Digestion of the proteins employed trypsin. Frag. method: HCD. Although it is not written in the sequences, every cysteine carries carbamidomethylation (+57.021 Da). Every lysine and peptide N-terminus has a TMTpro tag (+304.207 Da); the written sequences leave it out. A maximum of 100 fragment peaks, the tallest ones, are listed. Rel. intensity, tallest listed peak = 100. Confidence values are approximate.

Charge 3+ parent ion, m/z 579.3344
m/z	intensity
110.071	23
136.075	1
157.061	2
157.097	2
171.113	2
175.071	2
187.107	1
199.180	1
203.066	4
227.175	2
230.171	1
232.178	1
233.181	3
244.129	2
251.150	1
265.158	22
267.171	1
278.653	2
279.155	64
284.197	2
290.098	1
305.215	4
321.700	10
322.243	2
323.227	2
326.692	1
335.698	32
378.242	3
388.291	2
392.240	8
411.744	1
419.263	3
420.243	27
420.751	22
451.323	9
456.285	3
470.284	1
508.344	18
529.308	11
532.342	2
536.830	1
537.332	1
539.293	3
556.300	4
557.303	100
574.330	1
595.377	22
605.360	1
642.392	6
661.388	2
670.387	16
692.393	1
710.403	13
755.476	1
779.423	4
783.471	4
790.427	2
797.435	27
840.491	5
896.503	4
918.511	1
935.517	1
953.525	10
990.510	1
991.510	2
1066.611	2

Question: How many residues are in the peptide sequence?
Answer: 11 residues in total.

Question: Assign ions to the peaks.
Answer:
* 451.323 = y1
* 508.344 = y2
* 595.377 = y3
* 710.403 = y4
* 797.435 = y5
* 896.503 = y6
* 953.525 = y7
* 1066.611 = y8
* 420.243 = b1
* 557.303 = b2
* 279.155 = b2²⁺
* 670.387 = b3
* 335.698 = b3²⁺
* 783.471 = b4
* 392.240 = b4²⁺
* 840.491 = b5
* 420.751 = b5²⁺
* 470.284 = b6²⁺
* 692.393 = y4-H2O
* 779.423 = y5-H2O
* 935.517 = y7-H2O
* 539.293 = b2-H2O
* 326.692 = b3-H2O²⁺
* 411.744 = b5-H2O²⁺
* 529.308 = a2
* 642.392 = a3
* 755.476 = a4
* 157.097 = int. GV
* 171.113 = int. LG
* 175.071 = int. SD-CO
* 187.107 = int. VS
* 199.180 = int. LL-CO
* 203.066 = int. SD
* 227.175 = int. LL
* 244.129 = int. GVS
* 251.150 = int. HL
* 284.197 = int. LLG
* 290.098 = int. SDS
* 110.071 = imm. H
* 305.215 = cleaved tag

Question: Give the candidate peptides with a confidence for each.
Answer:
* DHLLGVSDSGK (confidence 0.99)